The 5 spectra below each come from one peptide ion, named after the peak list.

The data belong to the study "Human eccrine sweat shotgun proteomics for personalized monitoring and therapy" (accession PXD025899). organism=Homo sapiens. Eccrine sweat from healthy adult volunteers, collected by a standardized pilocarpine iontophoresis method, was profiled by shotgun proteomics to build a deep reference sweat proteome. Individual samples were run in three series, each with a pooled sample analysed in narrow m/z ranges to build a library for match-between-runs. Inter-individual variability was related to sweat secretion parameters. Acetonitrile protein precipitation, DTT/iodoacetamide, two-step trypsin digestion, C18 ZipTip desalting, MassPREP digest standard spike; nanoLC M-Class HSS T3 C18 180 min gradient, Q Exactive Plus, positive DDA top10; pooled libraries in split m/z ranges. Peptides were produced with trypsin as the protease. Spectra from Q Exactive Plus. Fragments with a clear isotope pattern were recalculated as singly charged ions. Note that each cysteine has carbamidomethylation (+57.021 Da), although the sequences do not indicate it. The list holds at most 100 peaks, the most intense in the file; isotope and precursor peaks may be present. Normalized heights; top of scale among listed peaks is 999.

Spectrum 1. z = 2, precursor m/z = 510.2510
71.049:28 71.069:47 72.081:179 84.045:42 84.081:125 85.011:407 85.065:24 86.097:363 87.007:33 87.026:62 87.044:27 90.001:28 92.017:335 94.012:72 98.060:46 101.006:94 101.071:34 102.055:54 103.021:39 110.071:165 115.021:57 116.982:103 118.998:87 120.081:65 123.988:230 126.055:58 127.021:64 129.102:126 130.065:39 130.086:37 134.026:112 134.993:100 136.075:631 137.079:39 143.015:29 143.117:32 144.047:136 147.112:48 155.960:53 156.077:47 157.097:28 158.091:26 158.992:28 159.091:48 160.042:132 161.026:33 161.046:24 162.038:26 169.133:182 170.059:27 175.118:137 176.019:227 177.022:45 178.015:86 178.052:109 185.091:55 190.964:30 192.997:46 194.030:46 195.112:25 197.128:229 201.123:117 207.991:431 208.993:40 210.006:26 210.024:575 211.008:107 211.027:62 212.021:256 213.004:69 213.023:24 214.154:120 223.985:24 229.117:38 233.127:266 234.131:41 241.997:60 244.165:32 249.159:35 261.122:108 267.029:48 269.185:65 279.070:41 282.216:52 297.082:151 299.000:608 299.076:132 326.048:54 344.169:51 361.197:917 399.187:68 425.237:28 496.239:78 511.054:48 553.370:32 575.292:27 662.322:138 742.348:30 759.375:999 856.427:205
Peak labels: 72.081 (immonium V), 136.075 (immonium Y), 137.079 (immonium Y 13C), 158.091 (y(1)-NH3), 159.091 (immonium W), 175.118 (y(1)), 233.127 (a(2)), 234.131 (a(2) 13C), 261.122 (b(2)), 344.169 (y(2)-NH3), 361.197 (y(2)), 399.187 (internal PSVD), 496.239 (internal PPSVD), 575.292 (y(4)), 662.322 (y(5)), 742.348 (y(6)-NH3), 759.375 (y(6)), 856.427 (y(7))
Top candidate: YPPSVDWR
Reliability: almost certain, 99%
Formula: C48H66N12O13; Calculated monoisotopic mass: 1018.4872 Da; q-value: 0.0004; Taxon: Homo sapiens; Neutral mass: 1018.487 Da

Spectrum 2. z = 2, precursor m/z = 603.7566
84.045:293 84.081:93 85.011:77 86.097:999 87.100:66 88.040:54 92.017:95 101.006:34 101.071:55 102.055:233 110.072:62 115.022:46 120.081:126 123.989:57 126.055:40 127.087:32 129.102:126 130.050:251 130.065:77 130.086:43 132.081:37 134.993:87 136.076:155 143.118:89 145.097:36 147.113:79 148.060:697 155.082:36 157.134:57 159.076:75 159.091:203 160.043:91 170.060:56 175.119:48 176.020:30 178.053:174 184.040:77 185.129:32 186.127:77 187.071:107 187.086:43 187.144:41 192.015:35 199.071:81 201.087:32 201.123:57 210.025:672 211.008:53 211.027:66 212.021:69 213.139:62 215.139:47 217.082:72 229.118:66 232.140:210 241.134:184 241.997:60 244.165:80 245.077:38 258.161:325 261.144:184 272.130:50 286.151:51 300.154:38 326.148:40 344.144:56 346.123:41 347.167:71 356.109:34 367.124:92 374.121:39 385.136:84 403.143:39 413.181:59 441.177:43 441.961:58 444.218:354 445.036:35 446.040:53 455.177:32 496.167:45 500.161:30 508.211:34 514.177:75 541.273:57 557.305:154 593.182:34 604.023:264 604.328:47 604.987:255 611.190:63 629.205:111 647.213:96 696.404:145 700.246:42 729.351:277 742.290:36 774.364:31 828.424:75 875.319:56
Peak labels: 84.045 (immonium E-H2O), 86.097 (immonium L/I), 87.100 (immonium L/I 13C), 88.040 (immonium D), 102.055 (a(1)), 130.050 (y(1)-H2O), 148.060 (y(1)), 159.076 (a(2)), 187.071 (b(2)), 261.144 (y(2)), 300.154 (internal LDA), 344.144 (internal DLD), 346.123 (internal SEE), 356.109 (internal EED-H2O), 374.121 (internal EED), 385.136 (b(4)-H2O), 403.143 (b(4)), 514.177 (b(5)-H2O), 629.205 (b(6)-H2O), 647.213 (b(6)), 742.290 (b(7)-H2O), 875.319 (b(8))
Top candidate: EGSEEDLDALE
Reliability: almost certain, 99%
Formula: C48H75N11O25; Calculated monoisotopic mass: 1205.4936 Da; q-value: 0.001; Taxon: Homo sapiens; Neutral mass: 1205.499 Da

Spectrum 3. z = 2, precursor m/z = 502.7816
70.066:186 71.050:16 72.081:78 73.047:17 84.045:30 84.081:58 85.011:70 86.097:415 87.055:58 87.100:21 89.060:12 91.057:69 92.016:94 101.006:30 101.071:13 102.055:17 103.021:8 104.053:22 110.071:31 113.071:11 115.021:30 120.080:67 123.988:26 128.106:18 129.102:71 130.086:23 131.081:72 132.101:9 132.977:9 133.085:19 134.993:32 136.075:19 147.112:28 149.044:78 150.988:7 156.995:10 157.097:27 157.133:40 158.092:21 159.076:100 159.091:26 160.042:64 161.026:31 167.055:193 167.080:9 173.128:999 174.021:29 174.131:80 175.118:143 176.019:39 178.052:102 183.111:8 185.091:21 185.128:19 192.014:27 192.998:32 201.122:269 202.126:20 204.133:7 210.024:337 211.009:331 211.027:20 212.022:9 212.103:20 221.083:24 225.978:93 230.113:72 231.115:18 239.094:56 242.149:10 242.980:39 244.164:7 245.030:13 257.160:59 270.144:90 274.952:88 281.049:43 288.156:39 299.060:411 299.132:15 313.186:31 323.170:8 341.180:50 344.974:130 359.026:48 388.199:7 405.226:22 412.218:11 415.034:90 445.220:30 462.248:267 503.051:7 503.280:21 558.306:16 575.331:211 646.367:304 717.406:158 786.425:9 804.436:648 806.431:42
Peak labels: 72.081 (immonium V), 86.097 (immonium L/I), 87.100 (immonium L/I 13C), 104.053 (immonium M), 131.081 (internal SA-CO), 157.133 (internal AL-CO), 158.092 (y(1)-NH3), 159.076 (internal SA), 173.128 (a(2)), 174.131 (a(2) 13C), 175.118 (y(1)), 183.111 (b(2)-H2O), 185.128 (internal AL), 201.122 (b(2)), 202.126 (b(2) 13C), 212.103 (internal SAA-H2O), 230.113 (internal SAA), 231.115 (internal MV), 242.149 (internal ALG), 257.160 (y(2)-NH3), 270.144 (b(3)-H2O), 288.156 (b(3)), 313.186 (internal AALG), 341.180 (b(4)-H2O), 388.199 (y(3)-NH3), 405.226 (y(3)), 412.218 (b(5)-H2O), 445.220 (y(4)-NH3), 462.248 (y(4)), 558.306 (y(5)-NH3), 575.331 (y(5)), 646.367 (y(6)), 717.406 (y(7)), 786.425 (y(8)-H2O), 804.436 (y(8))
Top candidate: SLSAALGMVR
Reliability: almost certain, 99%
Formula: C42H77N13O13S; Calculated monoisotopic mass: 1003.5485 Da; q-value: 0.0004; Taxon: Homo sapiens; Neutral mass: 1003.549 Da

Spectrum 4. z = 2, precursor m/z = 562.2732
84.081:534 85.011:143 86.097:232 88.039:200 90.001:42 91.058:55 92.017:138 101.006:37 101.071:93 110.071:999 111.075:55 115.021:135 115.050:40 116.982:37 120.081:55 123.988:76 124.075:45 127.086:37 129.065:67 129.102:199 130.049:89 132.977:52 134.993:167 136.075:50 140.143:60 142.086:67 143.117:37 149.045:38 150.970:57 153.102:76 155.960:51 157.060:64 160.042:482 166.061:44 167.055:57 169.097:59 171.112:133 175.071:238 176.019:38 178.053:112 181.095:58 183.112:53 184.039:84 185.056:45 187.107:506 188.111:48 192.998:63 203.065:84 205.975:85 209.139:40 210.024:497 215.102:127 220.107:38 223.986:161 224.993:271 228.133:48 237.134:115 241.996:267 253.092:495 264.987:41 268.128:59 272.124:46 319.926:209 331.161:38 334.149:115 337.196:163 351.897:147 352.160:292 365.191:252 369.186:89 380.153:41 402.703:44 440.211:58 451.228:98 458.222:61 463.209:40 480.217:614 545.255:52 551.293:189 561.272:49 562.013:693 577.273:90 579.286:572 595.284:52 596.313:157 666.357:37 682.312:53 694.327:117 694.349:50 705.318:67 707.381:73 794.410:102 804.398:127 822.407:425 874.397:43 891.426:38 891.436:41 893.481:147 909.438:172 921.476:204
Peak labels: 84.081 (immonium K-NH3), 88.039 (a(1)), 187.107 (a(2)), 188.111 (a(2) 13C), 215.102 (b(2)), 402.703 (y(6)-H2O²⁺), 545.255 (b(5)), 579.286 (y(4)), 694.327 (y(5)), 804.398 (y(6)-H2O), 822.407 (y(6)), 891.436 (y(7)-H2O), 909.438 (y(7))
Top candidate: N[Deamidated]VSKDM[Oxidation]EKR
Reliability: highly likely, 90%
Formula: C44H78N14O18S; Calculated monoisotopic mass: 1122.5339 Da; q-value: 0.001; Taxon: Homo sapiens; Neutral mass: 1122.532 Da

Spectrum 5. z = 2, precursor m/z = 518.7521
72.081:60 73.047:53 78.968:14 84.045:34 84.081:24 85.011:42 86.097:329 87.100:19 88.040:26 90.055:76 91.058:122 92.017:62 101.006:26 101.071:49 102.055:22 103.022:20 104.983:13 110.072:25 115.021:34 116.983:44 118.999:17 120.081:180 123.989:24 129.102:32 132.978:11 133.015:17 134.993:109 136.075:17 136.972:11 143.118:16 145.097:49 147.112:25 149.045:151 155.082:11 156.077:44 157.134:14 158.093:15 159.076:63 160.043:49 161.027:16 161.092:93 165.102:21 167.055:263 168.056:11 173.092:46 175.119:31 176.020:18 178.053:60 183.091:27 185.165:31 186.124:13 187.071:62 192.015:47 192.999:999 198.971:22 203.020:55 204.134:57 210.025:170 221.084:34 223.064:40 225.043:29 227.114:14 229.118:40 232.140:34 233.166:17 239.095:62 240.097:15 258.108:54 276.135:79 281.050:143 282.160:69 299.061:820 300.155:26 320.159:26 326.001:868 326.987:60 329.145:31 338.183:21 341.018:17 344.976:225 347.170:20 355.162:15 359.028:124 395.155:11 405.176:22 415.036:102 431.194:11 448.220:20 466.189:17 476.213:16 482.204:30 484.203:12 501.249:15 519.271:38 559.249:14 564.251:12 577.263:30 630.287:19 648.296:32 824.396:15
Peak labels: 84.045 (immonium E-H2O), 86.097 (immonium L/I), 87.100 (immonium L/I 13C), 88.040 (immonium D), 90.055 (y(1)), 101.071 (immonium Q), 102.055 (immonium E), 120.081 (immonium F), 145.097 (a(2)), 155.082 (b(2)-H2O), 161.092 (y(2)), 173.092 (b(2)), 258.108 (y(3)-H2O), 320.159 (b(3)), 431.194 (b(4)-NH3), 448.220 (b(4)), 559.249 (b(5)-H2O), 577.263 (b(5)), 630.287 (b(6)-H2O), 648.296 (b(6))
Top candidate: TAFQEALDAA
Reliability: highly likely, 90%
Formula: C45H69N11O17; Calculated monoisotopic mass: 1035.4873 Da; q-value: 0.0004; Taxon: Homo sapiens; Neutral mass: 1035.490 Da